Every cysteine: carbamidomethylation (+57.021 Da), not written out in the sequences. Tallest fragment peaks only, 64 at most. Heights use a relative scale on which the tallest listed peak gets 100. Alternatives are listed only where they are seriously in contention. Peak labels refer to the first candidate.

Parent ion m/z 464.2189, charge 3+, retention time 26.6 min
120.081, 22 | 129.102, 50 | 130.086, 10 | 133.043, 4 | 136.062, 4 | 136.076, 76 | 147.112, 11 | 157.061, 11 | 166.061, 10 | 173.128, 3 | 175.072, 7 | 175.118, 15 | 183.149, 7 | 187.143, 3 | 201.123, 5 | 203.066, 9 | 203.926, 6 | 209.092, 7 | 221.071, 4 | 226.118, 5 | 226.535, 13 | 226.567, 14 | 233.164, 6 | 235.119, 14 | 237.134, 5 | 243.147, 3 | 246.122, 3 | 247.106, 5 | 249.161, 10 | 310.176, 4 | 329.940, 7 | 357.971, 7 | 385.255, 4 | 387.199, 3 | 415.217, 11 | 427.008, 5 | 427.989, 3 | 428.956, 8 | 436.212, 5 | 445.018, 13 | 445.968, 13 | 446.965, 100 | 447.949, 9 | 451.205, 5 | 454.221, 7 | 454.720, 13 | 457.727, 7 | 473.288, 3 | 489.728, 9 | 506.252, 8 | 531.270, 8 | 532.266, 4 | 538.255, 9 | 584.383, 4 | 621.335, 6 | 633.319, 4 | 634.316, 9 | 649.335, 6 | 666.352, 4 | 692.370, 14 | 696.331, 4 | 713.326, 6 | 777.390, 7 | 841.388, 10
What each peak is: 136.08 Y immonium, 175.07 a2, 175.12 y1, 203.07 b2, 387.20 y3-CH4SO, 451.21 y3, 457.73 y7-CH4SO++, 489.73 y7++, 506.25 y8-CH4SO++, 538.26 y8++, 649.34 y5-CH4SO, 713.33 y5, 777.39 y6-CH4SO, 841.39 b7
Proposed peptide: SDLPHQYVM(ox)ER
Certainty: 85%
Modifications: oxidation on M9 | Chemical formula: C59H91N17O20S | Calculated monoisotopic mass: 1389.6347 Da | Explained intensity: 26% | Backbone bonds with an ion: 7 of 10 | Taxon: Fervidobacterium pennivorans | Neutral mass: 1389.635 Da

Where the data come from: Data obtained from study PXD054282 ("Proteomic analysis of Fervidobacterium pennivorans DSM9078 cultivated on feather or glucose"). Sample organism: Fervidobacterium pennivorans DSM 9078. Sample conditions: strain: DSM 9078; genome: CP003260. Enzyme used for proteolysis: trypsin. What were the spectra measured on? Orbitrap Exploris 480.